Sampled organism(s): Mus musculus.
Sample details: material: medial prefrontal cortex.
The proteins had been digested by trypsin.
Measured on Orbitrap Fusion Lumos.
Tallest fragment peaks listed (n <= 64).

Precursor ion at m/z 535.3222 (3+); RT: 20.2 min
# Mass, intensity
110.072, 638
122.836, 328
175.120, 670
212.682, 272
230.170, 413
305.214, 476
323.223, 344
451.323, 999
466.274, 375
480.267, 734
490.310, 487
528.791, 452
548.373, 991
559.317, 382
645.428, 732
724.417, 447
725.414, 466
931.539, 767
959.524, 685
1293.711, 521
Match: (+304.21)-RDPSAQPPK(+304.21)
Confidence: 98%
Modifications: a TMTpro tag on the N-terminus and a TMTpro tag on K9
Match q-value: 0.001
Protein's organism: Mus musculus
Residues whose order the peaks leave open: R1-P3, S4-Q6
Interpreted peaks:
intact tag: 305.214
y1: 451.323
y6 2+: 466.274
b6 2+: 480.267
b7 2+: 528.791
y2: 548.373
b2-NH3: 559.317
y3: 645.428
y6: 931.539
b6: 959.524